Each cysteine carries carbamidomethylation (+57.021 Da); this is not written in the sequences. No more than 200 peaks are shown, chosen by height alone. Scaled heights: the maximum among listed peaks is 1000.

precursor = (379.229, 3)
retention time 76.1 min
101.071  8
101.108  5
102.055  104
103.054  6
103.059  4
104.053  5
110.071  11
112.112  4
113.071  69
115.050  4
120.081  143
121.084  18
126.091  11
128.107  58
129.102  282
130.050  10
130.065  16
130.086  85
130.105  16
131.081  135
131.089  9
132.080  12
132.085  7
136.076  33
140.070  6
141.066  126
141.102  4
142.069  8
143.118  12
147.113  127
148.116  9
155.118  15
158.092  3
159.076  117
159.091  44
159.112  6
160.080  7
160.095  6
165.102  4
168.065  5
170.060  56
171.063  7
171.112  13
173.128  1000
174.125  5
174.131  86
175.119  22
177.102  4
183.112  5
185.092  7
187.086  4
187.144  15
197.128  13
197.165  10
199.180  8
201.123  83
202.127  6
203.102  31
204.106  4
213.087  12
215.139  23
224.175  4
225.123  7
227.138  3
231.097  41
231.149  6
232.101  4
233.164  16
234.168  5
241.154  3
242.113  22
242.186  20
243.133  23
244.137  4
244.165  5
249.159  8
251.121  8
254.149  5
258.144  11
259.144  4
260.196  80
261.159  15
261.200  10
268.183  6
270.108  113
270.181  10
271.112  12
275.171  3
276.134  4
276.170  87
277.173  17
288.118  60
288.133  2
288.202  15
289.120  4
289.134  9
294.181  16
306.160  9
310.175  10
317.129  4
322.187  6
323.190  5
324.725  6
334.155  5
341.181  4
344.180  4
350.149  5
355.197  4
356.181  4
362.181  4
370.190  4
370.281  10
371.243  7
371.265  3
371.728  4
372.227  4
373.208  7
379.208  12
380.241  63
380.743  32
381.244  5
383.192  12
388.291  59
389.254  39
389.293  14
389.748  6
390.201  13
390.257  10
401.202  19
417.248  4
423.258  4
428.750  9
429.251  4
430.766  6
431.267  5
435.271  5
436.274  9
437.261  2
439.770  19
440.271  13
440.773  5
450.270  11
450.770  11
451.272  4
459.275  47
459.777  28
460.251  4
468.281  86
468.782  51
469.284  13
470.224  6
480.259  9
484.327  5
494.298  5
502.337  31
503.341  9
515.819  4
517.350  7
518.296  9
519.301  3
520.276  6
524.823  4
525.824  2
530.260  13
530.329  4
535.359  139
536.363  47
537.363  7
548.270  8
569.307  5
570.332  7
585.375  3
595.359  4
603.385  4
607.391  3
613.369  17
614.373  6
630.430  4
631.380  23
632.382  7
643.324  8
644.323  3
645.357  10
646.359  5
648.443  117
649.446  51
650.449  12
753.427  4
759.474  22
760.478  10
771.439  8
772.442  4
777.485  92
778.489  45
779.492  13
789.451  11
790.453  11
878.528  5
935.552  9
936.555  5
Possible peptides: {"SLGTELFKIK": 0.99}
Mods: none | Elemental formula: C53H90N12O15 | Matched intensity: 78% | Bonds covered: 9 of 9 | From protein: Myosin-2 (MYH2, Q9UKX2) | Position in protein: 1482-1491 | Taxon: Homo sapiens | Residues whose order the peaks leave open: none
Peak assignments: [(147.113, "y1"), (260.196, "y2"), (388.291, "y3"), (535.359, "y4"), (268.183, "y4^2"), (648.443, "y5"), (324.725, "y5^2"), (777.485, "y6"), (878.528, "y7"), (439.770, "y7^2"), (935.552, "y8"), (468.281, "y8^2"), (524.823, "y9^2"), (201.123, "b2"), (258.144, "b3"), (129.102, "y1-H2O"), (130.086, "y1-NH3"), (242.186, "y2-H2O"), (370.281, "y3-H2O"), (371.265, "y3-NH3"), (517.350, "y4-H2O"), (759.474, "y6-H2O"), (430.766, "y7-H2O^2"), (459.275, "y8-H2O^2"), (515.819, "y9-H2O^2"), (183.112, "b2-H2O"), (341.181, "b4-H2O"), (470.224, "b5-H2O"), (173.128, "a2"), (131.081, "int GT-CO"), (141.066, "int GT-H2O"), (143.118, "int LG-CO"), (159.076, "int GT"), (171.112, "int LG"), (203.102, "int TE-CO"), (213.087, "int TE-H2O"), (215.139, "int EL-CO"), (225.123, "int EL-H2O"), (231.097, "int TE"), (233.164, "int LF-CO"), (243.133, "int EL"), (261.159, "int LF"), (270.108, "int GTE-H2O"), (276.170, "int FK"), (288.118, "int GTE"), (344.180, "int TEL"), (389.254, "int LFK"), (390.201, "int ELF"), (401.202, "int LGTE"), (502.337, "int LFKI"), (518.296, "int ELFK"), (101.108, "imm. K"), (102.055, "imm. E"), (120.081, "imm. F"), (103.059, "imm. E iso1"), (121.084, "imm. F iso1"), (131.089, "y1-NH3 iso1"), (132.085, "int GT-CO iso1"), (142.069, "int GT-H2O iso1"), (148.116, "y1 iso1"), (160.080, "int GT iso1"), (174.131, "a2 iso1"), (202.127, "b2 iso1"), (204.106, "int TE-CO iso1"), (232.101, "int TE iso1"), (234.168, "int LF-CO iso1"), (244.137, "int EL iso1"), (261.200, "y2 iso1"), (271.112, "int GTE-H2O iso1"), (277.173, "int FK iso1"), (289.120, "int GTE iso1"), (389.293, "y3 iso1"), (431.267, "y7-H2O^2 iso1"), (440.271, "y7^2 iso1"), (440.773, "y7^2 iso2"), (459.777, "y8-H2O^2 iso1"), (468.782, "y8^2 iso1"), (469.284, "y8^2 iso2"), (503.341, "int LFKI iso1"), (519.301, "int ELFK iso1"), (536.363, "y4 iso1"), (537.363, "y4 iso2"), (649.446, "y5 iso1"), (650.449, "y5 iso2"), (760.478, "y6-H2O iso1"), (778.489, "y6 iso1"), (779.492, "y6 iso2"), (936.555, "y8 iso1")]

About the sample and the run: Derived from Homo sapiens. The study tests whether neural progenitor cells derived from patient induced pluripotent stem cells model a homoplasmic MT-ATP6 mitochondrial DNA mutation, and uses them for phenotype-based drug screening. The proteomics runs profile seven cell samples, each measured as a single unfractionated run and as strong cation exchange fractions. Sample details: method: strong cation exchange fractionation; extract: strong cation exchange peptide fraction; fraction: SCX fraction X. Proteolysis was carried out with trypsin. Fragmentation mode: HCD.